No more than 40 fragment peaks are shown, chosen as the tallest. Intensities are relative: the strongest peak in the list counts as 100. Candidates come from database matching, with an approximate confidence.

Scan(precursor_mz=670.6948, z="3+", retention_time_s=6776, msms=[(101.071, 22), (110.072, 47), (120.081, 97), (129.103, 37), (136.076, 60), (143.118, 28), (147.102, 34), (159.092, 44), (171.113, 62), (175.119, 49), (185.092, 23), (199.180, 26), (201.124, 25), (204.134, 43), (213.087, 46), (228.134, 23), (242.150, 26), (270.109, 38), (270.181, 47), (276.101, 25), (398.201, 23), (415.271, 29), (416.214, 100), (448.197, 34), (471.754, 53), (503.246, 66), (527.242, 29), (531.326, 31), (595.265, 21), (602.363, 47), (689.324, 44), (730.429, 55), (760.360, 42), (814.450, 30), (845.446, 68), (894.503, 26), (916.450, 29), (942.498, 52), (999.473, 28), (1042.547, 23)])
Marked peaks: 204.134 y2+ | 416.214 y4+ | 503.246 y5+ | 689.324 y6+ | 760.360 y7+ | 916.450 y9+ | 171.113 b2+ | 270.181 b3+ | 894.503 b10+ | 129.103 y1-H2O+ | 398.201 y4-H2O+ | 143.118 a2+ | 228.134 int(GVA) | 242.150 int(AAV) | 270.109 int(PDG) | 101.071 Q immonium | 159.092 W immonium
Plausible peptides:
1. VAVLQGPSAAVTGVAWSPDGK (confidence 90%)
Mass error: +2.2 ppm | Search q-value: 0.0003

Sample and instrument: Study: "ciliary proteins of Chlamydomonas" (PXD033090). The sample is from Chlamydomonas reinhardtii. Conditions of this sample: strain: 21gr (CC-1690, mt+); genotype: wild type; material: cilia. Digestion was done with trypsin. Mass spectrometer Q Exactive HF, fragmentation HCD.